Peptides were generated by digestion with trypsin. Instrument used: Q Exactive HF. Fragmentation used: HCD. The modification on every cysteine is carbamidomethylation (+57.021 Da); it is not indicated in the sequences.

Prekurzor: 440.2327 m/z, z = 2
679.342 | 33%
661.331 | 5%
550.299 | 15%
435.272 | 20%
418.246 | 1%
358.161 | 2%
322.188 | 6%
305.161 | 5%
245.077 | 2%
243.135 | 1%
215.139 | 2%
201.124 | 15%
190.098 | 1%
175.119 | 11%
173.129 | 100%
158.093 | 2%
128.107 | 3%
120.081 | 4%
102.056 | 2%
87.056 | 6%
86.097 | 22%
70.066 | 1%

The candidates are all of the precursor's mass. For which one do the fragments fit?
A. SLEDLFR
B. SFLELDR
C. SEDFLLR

Choice A (SLEDLFR). Compare the matched b and y ions: 6 for A, 1 for B and 1 for C.

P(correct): 0.99
Fragment annotation:
y1	175.119
y2	322.188
y3	435.272
y4	550.299
y5	679.342
b2	201.124
y1-NH3	158.093
y2-NH3	305.161
y3-NH3	418.246
y5-H2O	661.331
a2	173.129
internal LE-CO	215.139
internal LE	243.135
internal ED	245.077
internal LED	358.161
imm(L/I)	86.097
imm(E)	102.056
imm(F)	120.081